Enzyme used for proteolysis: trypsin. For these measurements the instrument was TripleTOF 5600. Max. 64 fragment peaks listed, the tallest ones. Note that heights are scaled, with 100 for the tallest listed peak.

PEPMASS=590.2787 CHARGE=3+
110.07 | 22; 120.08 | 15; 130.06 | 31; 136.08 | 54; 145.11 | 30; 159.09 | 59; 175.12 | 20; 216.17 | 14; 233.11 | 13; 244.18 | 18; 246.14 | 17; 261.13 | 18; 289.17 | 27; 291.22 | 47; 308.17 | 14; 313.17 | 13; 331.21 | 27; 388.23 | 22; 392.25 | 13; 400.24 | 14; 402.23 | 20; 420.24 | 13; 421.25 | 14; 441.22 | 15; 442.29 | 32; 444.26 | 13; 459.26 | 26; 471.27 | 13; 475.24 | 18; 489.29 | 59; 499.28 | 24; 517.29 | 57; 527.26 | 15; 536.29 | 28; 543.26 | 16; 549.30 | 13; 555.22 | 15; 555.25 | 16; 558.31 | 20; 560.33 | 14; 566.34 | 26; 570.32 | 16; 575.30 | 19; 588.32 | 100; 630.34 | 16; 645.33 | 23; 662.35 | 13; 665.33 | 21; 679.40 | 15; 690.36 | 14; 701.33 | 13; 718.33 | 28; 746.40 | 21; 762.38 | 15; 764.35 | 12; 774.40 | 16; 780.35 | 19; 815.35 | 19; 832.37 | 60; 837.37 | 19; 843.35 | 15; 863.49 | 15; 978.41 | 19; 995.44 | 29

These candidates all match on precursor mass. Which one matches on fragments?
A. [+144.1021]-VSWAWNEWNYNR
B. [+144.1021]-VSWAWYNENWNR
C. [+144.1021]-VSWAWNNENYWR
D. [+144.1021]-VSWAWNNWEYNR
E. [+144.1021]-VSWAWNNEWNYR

Selected: B, [+144.1021]-VSWAWYNENWNR.

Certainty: 99%
Peak annotations: 136.08 [imm. Y], 145.11 [whole tag], 159.09 [imm. W], 175.12 [y1+], 244.18 [b1+], 289.17 [y2+], 331.21 [b2+], 475.24 [y3+], 489.29 [a3+], 499.28 [b3-H2O+], 517.29 [b3+], 560.33 [a4+], 570.32 [b4-H2O+], 588.32 [b4+], 718.33 [y5+], 774.40 [b5+], 815.35 [y6-NH3+], 832.37 [y6+], 978.41 [y7-NH3+], 995.44 [y7+]